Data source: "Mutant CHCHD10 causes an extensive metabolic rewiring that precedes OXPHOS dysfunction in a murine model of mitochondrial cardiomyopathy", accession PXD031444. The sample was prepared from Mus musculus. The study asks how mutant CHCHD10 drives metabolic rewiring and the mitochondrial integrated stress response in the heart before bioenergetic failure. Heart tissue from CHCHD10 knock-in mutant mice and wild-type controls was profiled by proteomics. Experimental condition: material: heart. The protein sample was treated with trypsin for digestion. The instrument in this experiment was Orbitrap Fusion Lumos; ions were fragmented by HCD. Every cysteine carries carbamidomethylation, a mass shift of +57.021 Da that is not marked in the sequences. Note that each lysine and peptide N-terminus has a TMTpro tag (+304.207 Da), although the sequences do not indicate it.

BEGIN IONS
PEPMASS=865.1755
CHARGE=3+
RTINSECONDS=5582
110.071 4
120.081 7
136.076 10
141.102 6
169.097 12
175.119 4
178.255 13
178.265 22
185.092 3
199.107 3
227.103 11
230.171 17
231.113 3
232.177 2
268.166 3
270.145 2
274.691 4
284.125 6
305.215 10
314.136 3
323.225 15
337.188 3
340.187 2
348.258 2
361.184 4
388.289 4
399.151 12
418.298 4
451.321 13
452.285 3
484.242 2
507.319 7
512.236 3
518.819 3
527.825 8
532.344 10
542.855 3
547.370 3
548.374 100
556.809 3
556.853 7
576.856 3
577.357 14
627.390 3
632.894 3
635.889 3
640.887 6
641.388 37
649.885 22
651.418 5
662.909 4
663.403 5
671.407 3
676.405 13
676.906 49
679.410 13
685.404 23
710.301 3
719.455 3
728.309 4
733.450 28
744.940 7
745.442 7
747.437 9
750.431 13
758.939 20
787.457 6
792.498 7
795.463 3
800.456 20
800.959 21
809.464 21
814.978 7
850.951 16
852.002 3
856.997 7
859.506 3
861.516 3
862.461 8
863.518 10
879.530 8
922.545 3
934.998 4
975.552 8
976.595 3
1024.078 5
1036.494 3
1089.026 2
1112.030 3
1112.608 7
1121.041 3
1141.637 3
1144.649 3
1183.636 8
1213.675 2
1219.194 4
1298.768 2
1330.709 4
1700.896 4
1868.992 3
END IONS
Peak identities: 120.081 F immonium | 274.691 y2++ | 305.215 tag ion | 451.321 y1 | 452.285 b1 | 507.319 b3++ | 548.374 y2 | 556.853 b4++ | 576.856 b5-NH3++ | 640.887 b6-H2O++ | 649.885 b6++ | 663.403 y3 | 676.405 b7-H2O++ | 685.404 b7++ | 750.431 y4 | 758.939 b8++ | 800.456 b9-H2O++ | 800.959 b9-H2O++ isotope | 809.464 b9++ | 856.997 b10-H2O++ | 859.506 parent-NH3+++ | 863.518 y5 | 922.545 b11++ | 976.595 y6 | 1298.768 b6
Proposed sequence: FKEVGEAFTILSDPK, 99%
Mass error: +2.4 ppm
Matched intensity: 40%
Bond coverage: 12 of 14
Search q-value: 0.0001
From protein: DnaJ homolog subfamily C member 7 (Dnajc7, Q9QYI3)
Position in protein: 428-442
Protein's organism: Mus musculus
Stretches of unproven order: K2-E3, G5-E6